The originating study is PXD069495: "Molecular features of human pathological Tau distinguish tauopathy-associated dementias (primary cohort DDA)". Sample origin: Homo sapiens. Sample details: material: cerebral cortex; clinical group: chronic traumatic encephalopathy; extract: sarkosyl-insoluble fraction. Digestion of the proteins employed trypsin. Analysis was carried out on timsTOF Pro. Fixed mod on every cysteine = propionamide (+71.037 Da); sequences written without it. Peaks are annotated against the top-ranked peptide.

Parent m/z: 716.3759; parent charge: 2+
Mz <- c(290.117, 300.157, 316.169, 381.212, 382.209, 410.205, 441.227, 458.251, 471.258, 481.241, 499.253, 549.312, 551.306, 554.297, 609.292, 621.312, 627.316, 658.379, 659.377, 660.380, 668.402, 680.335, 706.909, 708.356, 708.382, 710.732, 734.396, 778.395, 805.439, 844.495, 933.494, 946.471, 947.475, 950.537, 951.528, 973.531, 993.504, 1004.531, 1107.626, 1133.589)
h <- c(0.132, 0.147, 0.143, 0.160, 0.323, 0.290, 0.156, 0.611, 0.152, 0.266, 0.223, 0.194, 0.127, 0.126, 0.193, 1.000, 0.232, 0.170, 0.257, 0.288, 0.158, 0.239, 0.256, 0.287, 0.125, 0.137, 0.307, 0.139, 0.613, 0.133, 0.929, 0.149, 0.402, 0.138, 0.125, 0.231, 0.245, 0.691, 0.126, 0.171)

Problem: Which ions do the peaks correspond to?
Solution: 300.157 = b3, 410.205 = b4-H2O, 441.227 = y3-NH3, 458.251 = y3, 471.258 = a5, 481.241 = b5-H2O, 499.253 = b5, 609.292 = b6-H2O, 621.312 = y4, 627.316 = b6, 680.335 = b7-H2O, 734.396 = y5, 805.439 = y6, 933.494 = y7, 1004.531 = y8

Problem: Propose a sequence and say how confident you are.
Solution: {"EGLQAQALYPWR": "99%"}

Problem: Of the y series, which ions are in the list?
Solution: y3, y4, y5, y6, y7 and y8.